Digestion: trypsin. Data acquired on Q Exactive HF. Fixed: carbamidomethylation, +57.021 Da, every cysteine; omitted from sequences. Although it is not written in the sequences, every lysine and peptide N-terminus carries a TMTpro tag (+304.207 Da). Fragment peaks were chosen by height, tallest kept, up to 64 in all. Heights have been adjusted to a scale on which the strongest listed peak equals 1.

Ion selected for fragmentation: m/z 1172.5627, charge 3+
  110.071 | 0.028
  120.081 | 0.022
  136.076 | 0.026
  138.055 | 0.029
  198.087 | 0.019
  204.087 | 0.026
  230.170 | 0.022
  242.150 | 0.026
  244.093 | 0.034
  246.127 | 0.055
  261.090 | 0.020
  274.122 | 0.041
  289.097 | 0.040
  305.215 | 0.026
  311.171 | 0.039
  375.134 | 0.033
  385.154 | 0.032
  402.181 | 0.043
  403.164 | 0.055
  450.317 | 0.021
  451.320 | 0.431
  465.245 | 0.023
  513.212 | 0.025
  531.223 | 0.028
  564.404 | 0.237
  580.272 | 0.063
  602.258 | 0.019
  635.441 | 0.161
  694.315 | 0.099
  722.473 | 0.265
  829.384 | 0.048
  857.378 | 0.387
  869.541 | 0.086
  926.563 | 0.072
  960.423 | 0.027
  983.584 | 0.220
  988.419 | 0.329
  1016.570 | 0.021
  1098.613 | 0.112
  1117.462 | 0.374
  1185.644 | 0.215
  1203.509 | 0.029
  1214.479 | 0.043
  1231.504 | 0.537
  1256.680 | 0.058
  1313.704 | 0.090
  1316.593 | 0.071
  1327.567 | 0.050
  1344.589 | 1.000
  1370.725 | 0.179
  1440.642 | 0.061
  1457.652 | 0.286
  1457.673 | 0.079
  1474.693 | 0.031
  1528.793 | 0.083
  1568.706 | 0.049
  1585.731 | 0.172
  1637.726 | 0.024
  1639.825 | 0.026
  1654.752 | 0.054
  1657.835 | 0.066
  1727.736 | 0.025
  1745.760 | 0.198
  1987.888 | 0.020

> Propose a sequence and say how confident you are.
CDNYMENLLQCIEASGGASDGGFSAIK (0.99)

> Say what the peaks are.
  120.08 imm. F
  136.08 imm. Y
  242.15 int(LQ)
  244.09 int(EN)
  246.13 int(CI-CO)
  261.09 int(ME)
  274.12 int(CI)
  289.10 int(QC)
  305.22 intact tag
  375.13 int(MEN)
  385.15 int(CIE-H2O)
  402.18 int(LQC)
  403.16 int(CIE)
  451.32 y1
  465.25 b1
  531.22 int(QCIE)
  564.40 y2
  580.27 b2
  635.44 y3
  694.32 b3
  722.47 y4
  829.38 a4
  857.38 b4
  869.54 y5
  926.56 y6
  960.42 a5
  983.58 y7
  988.42 b5
  1098.61 y8
  1117.46 b6
  1185.64 y9
  1203.51 a7
  1214.48 b7-NH3
  1231.50 b7
  1256.68 y10
  1313.70 y11
  1316.59 a8
  1327.57 b8-NH3
  1344.59 b8
  1370.73 y12
  1440.64 b9-NH3
  1457.67 b9
  1528.79 y14
  1568.71 b10-NH3
  1585.73 b10
  1639.83 y15-H2O
  1657.84 y15
  1745.76 b11
  1987.89 b13